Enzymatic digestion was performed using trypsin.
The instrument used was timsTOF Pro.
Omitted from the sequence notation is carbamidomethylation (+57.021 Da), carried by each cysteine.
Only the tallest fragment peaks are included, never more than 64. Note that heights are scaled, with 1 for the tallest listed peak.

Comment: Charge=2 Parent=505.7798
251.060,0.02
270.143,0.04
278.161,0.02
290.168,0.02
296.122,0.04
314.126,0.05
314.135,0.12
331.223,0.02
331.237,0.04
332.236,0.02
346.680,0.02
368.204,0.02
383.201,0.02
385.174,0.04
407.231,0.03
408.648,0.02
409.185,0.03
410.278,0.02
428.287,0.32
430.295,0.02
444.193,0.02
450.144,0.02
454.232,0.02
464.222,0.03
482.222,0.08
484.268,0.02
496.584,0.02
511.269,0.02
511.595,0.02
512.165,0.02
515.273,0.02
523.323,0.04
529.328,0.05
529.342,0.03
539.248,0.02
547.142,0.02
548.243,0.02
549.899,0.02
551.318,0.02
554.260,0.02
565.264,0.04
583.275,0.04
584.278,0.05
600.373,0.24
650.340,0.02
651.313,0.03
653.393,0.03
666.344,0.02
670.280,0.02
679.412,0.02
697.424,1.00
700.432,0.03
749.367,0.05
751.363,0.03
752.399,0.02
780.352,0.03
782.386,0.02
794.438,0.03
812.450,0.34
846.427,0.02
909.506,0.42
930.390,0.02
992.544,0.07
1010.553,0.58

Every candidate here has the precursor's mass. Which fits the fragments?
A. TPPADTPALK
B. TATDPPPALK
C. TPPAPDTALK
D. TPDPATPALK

Answer: D
b and y ions that find a matching peak: 8 for A, 5 for B, 4 for C and 11 for D.

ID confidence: 99%
Assigned peaks: 270.143 [PAT internal] | 296.122 [b3-H2O] | 314.135 [b3] | 331.237 [y3] | 385.174 [DPAT internal] | 410.278 [y4-H2O] | 428.287 [y4] | 454.232 [a5] | 464.222 [b5-H2O] | 482.222 [b5] | 529.328 [y5] | 551.318 [PATPAL internal] | 565.264 [b6-H2O] | 583.275 [b6] | 600.373 [y6] | 679.412 [y7-H2O] | 697.424 [y7] | 751.363 [b8] | 794.438 [y8-H2O] | 812.450 [y8] | 846.427 [b9-H2O] | 909.506 [y9] | 1010.553 [precursor]